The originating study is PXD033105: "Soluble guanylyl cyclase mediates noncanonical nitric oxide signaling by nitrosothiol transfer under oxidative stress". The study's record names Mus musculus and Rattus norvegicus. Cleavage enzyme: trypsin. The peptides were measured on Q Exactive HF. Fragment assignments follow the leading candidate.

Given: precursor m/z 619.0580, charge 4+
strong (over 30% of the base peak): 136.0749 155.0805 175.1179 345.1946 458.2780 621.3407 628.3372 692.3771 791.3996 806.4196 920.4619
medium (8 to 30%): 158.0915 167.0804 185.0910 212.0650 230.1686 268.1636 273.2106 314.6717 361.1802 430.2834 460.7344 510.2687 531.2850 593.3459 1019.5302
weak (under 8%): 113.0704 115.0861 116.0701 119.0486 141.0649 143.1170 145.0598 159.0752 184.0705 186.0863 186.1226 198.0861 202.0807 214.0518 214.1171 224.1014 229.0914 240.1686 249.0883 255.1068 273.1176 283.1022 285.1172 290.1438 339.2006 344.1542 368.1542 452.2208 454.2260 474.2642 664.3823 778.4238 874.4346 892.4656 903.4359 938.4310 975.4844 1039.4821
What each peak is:
  175.1179 y1+ +R
  290.1438 y2+ +D
  361.1802 y3+ +A
  474.2642 y4+ +I
  531.2850 y5+ +G
  628.3372 y6+ +P
  314.6717 y6++
  791.3996 y7+ +Y
  938.4310 y8+ +M[Oxidation]
  1039.4821 y9+ +T
  345.1946 b1+ +[TMT6plex]-D
  458.2780 b2+ +L
  621.3407 b3+ +Y
  692.3771 b4+ +A
  806.4196 b5+ +N
  920.4619 b6+ +N
  1019.5302 b7+ +V
  158.0915 y1-NH3+
  273.1176 y2-NH3+
  344.1542 y3-NH3+
  874.4346 y8-CH4SO+
  975.4844 y9-CH4SO+
  903.4359 b6-NH3+
  430.2834 a2+
  593.3459 a3+
  664.3823 a4+
  778.4238 a5+
  892.4656 a6+
  141.0649 int GT-H2O
  145.0598 int SG
  155.0805 int PG
  159.0752 int GT
  184.0705 int SGG-H2O
  186.0863 int AN
  186.1226 int NV-CO
  202.0807 int SGG
  214.1171 int NV
  229.0914 int NN
  249.0883 int TM[Oxidation]
  268.1636 int PGI
  339.2006 int PGIA
  454.2260 int PGIAD
  136.0749 immonium Y
  230.1686 whole tag
Assignment: [TMT6plex]-DLYANNVLSGGTTM[Oxidation]YPGIADR
Posterior probability: 0.99
Chemical formula: C104[13C]4H170N27[15N]O36S; Theoretical neutral mass: 2472.2158 Da; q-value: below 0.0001; Order taken from the database: L8-T12